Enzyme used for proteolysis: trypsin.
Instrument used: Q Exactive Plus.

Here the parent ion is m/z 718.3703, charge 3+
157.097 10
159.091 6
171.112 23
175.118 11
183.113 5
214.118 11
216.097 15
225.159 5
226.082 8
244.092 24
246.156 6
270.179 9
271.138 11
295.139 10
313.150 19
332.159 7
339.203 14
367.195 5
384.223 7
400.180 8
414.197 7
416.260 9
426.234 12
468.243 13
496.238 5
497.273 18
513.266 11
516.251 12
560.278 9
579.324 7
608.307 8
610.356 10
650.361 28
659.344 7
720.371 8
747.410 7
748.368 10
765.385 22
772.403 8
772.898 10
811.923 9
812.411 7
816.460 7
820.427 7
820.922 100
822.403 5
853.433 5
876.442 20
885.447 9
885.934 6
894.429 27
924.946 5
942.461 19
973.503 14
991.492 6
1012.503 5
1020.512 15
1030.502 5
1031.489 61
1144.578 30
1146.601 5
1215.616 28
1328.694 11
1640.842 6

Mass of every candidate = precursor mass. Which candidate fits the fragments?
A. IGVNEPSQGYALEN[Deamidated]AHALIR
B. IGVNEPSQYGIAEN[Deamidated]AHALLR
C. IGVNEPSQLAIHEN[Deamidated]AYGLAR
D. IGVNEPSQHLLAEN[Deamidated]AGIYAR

C: IGVNEPSQLAIHEN[Deamidated]AYGLAR. Ion matches (b and y): 12 for A, 12 for B, 23 for C and 17 for D.

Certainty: firm, 99%
Peak annotations: 175.118 (y1); 246.156 (y2); 416.260 (y4); 579.324 (y5); 650.361 (y6); 765.385 (y7); 894.429 (y8); 1031.489 (y9); 516.251 (y9(2+)); 1144.578 (y10); 1215.616 (y11); 608.307 (y11(2+)); 1328.694 (y12); 772.403 (y14(2+)); 1640.842 (y15); 820.922 (y15(2+)); 885.447 (y16(2+)); 942.461 (y17(2+)); 1020.512 (y19(2+)); 171.112 (b2); 270.179 (b3); 384.223 (b4); 513.266 (b5); 748.368 (y7-NH3); 720.371 (y13-NH3(2+)); 811.923 (y15-H2O(2+)); 812.411 (y15-NH3(2+)); 876.442 (y16-H2O(2+)); 367.195 (b4-NH3); 496.238 (b5-NH3); 157.097 (int(GV)); 214.118 (int(VN)); 216.097 (int(SQ)); 226.082 (int(NE-H2O)); 244.092 (int(NE)); 271.138 (int(GVN)); 295.139 (int(PSQ-H2O)); 313.150 (int(PSQ)); 400.180 (int(GVNE)); 426.234 (int(PSQL)); 497.273 (int(PSQLA)); 610.356 (int(PSQLAI)); 772.898 (y14(2+)+i)